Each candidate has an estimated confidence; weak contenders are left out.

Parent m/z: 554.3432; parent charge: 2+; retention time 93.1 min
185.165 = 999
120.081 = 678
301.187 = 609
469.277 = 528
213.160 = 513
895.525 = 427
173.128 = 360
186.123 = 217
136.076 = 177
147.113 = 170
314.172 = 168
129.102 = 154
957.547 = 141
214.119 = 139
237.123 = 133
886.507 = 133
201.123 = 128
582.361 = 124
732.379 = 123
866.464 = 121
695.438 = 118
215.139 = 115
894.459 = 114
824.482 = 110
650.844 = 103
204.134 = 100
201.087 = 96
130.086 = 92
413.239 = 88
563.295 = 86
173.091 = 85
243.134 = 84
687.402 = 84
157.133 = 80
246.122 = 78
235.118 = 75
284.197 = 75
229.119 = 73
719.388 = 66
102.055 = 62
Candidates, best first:
* LVAEILPAPGK (99%)
Precursor error: +1.7 ppm; Intensity explained: 63%; Protein: Thialysine N-epsilon-acetyltransferase (SAT2, Q96F10); Residues: 55-65; Observed mass: 1106.672 Da; Residues whose order the peaks leave open: L1-V2, P7-A8
Explained peaks: 147.113: y1 | 204.134: y2 | 301.187: y3 | 469.277: y5 | 582.361: y6 | 695.438: y7 | 824.482: y8 | 895.525: y9 | 213.160: b2 | 284.197: b3 | 413.239: b4 | 129.102: y1-H2O | 130.086: y1-NH3 | 186.123: y2-H2O | 185.165: a2 | 173.091: int(AE-CO) | 201.087: int(AE) | 215.139: int(EI-CO) | 243.134: int(EI) | 314.172: int(AEI) | 102.055: imm. E

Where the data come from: The biological source of the sample is Homo sapiens. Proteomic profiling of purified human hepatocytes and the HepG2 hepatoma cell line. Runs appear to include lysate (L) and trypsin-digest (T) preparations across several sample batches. Recorded for this sample: method: Q Exactive, LC-MS/MS. Fragmentation by HCD.